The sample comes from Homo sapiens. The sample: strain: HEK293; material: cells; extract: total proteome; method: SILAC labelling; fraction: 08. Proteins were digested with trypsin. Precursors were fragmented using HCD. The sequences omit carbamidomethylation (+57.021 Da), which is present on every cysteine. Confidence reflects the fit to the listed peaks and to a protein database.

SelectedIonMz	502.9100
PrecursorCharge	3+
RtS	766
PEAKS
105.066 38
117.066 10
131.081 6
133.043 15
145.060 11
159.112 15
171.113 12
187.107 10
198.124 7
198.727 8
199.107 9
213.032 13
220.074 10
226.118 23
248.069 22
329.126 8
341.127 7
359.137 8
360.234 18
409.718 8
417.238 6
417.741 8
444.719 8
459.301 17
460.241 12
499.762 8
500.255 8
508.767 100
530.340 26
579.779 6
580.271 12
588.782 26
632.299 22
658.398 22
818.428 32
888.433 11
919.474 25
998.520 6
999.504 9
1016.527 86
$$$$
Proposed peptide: GSVSCPTCQAVGRK
Conf.: 0.99
Modified residues: only the fixed ones
Formula: C59H103N21O21S2
Theoretical neutral mass: 1505.7079 Da
Precursor mass error: +0.2 ppm
Matched intensity: 84%
Cleavages seen: 10 of 13
Protein match: Zinc finger protein 512 (ZNF512, Q96ME7)
Order taken from the database: G1-S2, G12-K14
Peaks accounted for: a2 = 117.066, C(cam) immonium = 133.043, b2 = 145.060, internal SV-CO = 159.112, internal AV = 171.113, internal SV = 187.107, internal PT = 199.107, internal SC-CO = 220.074, b3-H2O = 226.118, internal SC = 248.069, internal CPT-H2O = 341.127, internal CPT = 359.137, y3 = 360.234, y7++ = 409.718, y4 = 459.301, y8++ = 460.241, y9-H2O++ = 499.762, y9-NH3++ = 500.255, y9++ = 508.767, y5 = 530.340, y10-H2O++ = 579.779, y10-NH3++ = 580.271, y10++ = 588.782, y11++ = 632.299, y6 = 658.398, y7 = 818.428, y8 = 919.474, y9-H2O = 998.520, y9-NH3 = 999.504, y9 = 1016.527